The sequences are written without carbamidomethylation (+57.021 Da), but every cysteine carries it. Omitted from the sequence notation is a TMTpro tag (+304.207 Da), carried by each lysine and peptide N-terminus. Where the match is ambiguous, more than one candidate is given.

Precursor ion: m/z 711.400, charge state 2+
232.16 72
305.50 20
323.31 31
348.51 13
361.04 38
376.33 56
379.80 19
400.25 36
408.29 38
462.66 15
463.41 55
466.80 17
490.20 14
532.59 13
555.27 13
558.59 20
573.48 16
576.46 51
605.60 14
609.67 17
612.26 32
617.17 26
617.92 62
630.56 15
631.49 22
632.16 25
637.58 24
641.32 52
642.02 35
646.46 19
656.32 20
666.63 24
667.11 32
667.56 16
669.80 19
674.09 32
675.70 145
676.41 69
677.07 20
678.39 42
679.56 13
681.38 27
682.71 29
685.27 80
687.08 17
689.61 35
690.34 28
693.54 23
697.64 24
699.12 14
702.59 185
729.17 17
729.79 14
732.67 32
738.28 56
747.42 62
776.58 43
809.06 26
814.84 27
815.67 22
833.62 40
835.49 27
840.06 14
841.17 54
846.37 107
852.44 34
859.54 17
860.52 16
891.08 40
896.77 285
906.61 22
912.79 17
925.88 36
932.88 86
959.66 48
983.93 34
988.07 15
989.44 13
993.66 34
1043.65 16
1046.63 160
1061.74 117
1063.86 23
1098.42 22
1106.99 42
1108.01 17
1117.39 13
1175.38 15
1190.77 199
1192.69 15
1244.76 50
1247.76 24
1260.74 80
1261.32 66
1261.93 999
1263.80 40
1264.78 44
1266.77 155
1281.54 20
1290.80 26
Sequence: ASIVTGVEEGR
ID confidence: 0.99
Formula: C54[13C]7H105N15[15N]2O21
Calculated monoisotopic mass: 1420.7846 Da
Explained intensity: 27%
Backbone bonds with an ion: 9 of 10
Measured neutral mass: 1420.785 Da
Peptide ends: one end was not made by the enzyme
Order not fixed by the main ion series: V7-E8
Assigned peaks: y2 at 232.16, y7 at 747.42, y8 at 846.37, y9 at 959.66, y10 at 1046.63, b1 at 376.33, b2 at 463.41, b3 at 576.46, b4 at 675.70, b5 at 776.58, b6 at 833.62, b8 at 1061.74, b9 at 1190.77, b10 at 1247.76, b3-H2O at 558.59, precursor-H2O 2+ at 702.59

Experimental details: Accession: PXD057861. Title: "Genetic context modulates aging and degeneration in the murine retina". Origin (species): Mus musculus. Sample details: material: retina; mixed conditions: nine mouse strains at 4, 12 and 18 months, both sexes, plus pooled carrier channel. Digested with trypsin. Fragmentation: CID; instrument: Orbitrap Eclipse. Fragment m/z values are accurate only to about 0.5.